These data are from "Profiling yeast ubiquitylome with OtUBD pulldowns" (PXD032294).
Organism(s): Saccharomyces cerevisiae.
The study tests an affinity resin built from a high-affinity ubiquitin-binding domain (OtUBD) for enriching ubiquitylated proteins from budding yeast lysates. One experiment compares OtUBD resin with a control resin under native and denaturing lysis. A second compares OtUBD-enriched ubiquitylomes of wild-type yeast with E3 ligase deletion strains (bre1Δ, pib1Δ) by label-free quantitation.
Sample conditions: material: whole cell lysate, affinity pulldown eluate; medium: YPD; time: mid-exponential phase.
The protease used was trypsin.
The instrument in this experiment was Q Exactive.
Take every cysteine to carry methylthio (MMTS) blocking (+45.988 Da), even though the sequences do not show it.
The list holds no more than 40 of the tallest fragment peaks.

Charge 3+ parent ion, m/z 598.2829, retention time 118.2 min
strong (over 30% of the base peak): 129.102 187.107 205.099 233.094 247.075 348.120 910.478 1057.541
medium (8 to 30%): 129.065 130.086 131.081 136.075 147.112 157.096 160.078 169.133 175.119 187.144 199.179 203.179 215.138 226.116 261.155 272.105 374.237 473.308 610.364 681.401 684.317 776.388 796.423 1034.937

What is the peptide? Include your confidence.
GTMTMDVFNDAHVLNK
Certainty: 0.99

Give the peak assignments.
129.102 (y1-H2O+); 130.086 (y1-NH3+); 131.081 (y2++); 147.112 (y1+); 261.155 (y2+); 272.105 (b3-H2O+); 348.120 (internal TMD); 374.237 (y3+); 473.308 (y4+); 610.364 (y5+); 681.401 (y6+); 796.423 (y7+); 910.478 (y8+); 1057.541 (y9+)

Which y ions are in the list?
y1, y2, y3, y4, y5, y6, y7, y8 and y9.